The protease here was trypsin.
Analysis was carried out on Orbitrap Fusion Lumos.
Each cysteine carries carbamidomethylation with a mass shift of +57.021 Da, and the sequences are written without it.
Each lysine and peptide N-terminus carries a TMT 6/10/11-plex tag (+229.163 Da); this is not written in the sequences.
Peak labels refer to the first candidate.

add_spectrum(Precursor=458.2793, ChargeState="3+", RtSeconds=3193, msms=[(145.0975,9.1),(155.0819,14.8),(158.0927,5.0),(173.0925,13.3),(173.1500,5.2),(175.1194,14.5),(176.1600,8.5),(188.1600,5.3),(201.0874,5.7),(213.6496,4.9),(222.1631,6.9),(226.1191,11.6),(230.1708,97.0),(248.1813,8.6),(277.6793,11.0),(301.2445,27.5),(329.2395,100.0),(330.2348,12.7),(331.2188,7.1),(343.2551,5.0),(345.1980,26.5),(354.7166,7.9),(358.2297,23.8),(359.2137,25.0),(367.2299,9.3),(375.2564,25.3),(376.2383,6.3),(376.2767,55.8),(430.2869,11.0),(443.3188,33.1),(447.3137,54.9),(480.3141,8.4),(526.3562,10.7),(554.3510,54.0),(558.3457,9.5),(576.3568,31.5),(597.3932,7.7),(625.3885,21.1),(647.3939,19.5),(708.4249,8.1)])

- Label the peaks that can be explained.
  b1 at 329.24, tag ion at 230.17, y1 at 376.28, y2 at 447.31, b3 at 554.35, y3 at 576.36, a1 at 301.24, b4 at 625.39, y4 at 647.39, int(AT-H2O) at 155.08, int(AT) at 173.09, int(PQ) at 226.12, y2-NH3 at 430.29, a3 at 526.36, y3-H2O at 558.35, int(AT-CO) at 145.10, b5-H2O at 708.42, a4 at 597.39, int(AE) at 201.09

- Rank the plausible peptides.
  VPQATAEAK
Confidence in the match: almost certain, 99%

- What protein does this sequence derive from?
  Cell cycle exit and neuronal differentiation protein 1 (Cend1, Q9JKC6), residues 17 to 25.

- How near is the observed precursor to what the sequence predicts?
  The theoretical m/z is 458.2782, which gives an error of +2.4 ppm.